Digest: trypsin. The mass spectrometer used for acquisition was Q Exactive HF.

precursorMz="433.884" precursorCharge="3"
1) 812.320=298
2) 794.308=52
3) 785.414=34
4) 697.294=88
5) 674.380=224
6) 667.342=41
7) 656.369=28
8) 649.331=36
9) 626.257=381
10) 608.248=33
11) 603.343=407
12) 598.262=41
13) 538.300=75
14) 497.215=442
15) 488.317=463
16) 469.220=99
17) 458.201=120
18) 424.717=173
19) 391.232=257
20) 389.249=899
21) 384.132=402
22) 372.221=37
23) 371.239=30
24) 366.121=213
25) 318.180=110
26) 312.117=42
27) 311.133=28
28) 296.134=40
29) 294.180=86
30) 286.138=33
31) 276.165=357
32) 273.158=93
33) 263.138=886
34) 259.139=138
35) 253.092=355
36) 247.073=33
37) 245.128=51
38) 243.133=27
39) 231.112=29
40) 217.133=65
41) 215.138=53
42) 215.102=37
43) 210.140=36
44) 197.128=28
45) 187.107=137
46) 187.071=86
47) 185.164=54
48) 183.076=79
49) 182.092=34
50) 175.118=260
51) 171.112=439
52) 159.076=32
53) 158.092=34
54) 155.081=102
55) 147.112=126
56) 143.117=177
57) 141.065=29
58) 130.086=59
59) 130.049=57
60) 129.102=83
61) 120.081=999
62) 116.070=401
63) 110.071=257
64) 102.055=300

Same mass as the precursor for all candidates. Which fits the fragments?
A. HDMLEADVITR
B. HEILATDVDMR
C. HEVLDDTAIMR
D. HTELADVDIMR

Choose A, HDMLEADVITR.

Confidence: 99%
Fragment annotation: 175.118 = y1 +R; 276.165 = y2 +T; 389.249 = y3 +I; 488.317 = y4 +V; 603.343 = y5 +D; 674.380 = y6 +A; 253.092 = b2 +HD; 384.132 = b3 +M; 497.215 = b4 +L; 626.257 = b5 +E; 697.294 = b6 +A; 812.320 = b7 +D; 158.092 = y1-NH3; 259.139 = y2-NH3; 371.239 = y3-H2O; 372.221 = y3-NH3; 656.369 = y6-H2O; 785.414 = y7-H2O; 366.121 = b3-H2O; 608.248 = b5-H2O; 794.308 = b7-H2O; 469.220 = a4; 598.262 = a5; 159.076 = internal-AD-CO; 187.071 = internal-AD; 187.107 = internal-DV-CO; 197.128 = internal-IT-H2O; 215.102 = internal-DV; 215.138 = internal-IT; 243.133 = internal-LE; 247.073 = internal-DM; 286.138 = internal-ADV; 102.055 = imm. E; 110.071 = imm. H